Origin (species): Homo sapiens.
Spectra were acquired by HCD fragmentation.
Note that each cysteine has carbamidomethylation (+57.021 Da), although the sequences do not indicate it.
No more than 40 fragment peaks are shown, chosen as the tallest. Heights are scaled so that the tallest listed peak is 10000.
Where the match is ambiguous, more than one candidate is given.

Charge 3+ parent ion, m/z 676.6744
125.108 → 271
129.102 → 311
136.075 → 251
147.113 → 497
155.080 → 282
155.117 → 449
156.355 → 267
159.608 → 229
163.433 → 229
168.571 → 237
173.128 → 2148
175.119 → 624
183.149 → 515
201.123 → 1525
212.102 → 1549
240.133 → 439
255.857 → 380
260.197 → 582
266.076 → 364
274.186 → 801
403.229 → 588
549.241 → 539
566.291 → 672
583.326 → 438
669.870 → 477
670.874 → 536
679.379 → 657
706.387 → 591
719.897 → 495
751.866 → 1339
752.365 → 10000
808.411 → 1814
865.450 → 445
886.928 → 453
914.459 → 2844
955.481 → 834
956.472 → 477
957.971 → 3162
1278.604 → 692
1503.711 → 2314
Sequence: LSGGPLPQGHEFELYEVR (prob. 0.99)
PTMs: none
Molecular formula: C92H138N24O28
Monoisotopic mass: 2027.0112 Da
Mass error: -4.9 ppm
Intensity explained: 77%
Protein match: Carbonic anhydrase-related protein (CA8, P35219)
Position in protein: 99-116
Organism: Homo sapiens
Neutral mass: 2027.001 Da
Identified fragments: 136.08 -> imm(Y) | 155.08 -> int(GP) | 173.13 -> a2 | 175.12 -> y1 | 201.12 -> b2 | 212.10 -> int(GGP) | 240.13 -> b3-H2O | 274.19 -> y2 | 403.23 -> y3 | 549.24 -> int(PQGHE) | 566.29 -> y4 | 679.38 -> y5 | 752.37 -> y12++ | 808.41 -> y6 | 914.46 -> y16++ | 955.48 -> y7 | 957.97 -> y17++ | 1278.60 -> y10 | 1503.71 -> y12